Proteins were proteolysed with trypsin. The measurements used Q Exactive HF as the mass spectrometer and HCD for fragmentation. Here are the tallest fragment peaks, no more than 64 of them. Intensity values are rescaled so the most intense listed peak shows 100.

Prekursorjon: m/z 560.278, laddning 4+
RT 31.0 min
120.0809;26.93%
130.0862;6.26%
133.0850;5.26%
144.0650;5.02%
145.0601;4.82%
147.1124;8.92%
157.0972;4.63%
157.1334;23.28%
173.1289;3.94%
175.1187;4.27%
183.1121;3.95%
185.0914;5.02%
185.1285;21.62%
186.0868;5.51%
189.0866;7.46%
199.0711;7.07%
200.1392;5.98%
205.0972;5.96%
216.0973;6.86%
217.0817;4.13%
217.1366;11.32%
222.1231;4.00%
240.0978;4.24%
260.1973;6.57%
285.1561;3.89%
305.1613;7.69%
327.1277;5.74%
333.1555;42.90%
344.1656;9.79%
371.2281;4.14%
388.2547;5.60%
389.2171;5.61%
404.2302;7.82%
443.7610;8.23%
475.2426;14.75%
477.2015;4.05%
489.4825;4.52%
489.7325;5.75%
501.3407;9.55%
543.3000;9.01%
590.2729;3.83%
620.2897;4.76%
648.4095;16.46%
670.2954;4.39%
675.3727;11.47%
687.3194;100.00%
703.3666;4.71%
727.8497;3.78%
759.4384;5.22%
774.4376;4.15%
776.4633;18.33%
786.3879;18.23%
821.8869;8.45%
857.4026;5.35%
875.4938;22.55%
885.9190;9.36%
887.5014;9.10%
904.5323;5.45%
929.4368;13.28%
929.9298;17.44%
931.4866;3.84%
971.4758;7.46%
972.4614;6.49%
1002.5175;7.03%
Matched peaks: y1 +K = 147.1124 | y6 = 703.3666 | y8 +VE = 931.4866 | y9 +A = 1002.5175 | y13++ = 727.8497 | y15++ +ST = 821.8869 | y16++ +A = 857.4026 | y17++ +G = 885.9190 | y18++ +S = 929.4368 | y19++++ +P = 489.4825 | b2 +AI = 185.1285 | y1-NH3 = 130.0862 | a2 = 157.1334 | y19++++ isotope = 489.7325
Proposed peptides:
- AIVPSGASTGEHEAVELRDGDK [very likely]
- ALVPSGASTGEHEAVELRDGDK [long shot]
Theoretical neutral mass: 2237.0924 Da | Bond coverage: 11 of 21 | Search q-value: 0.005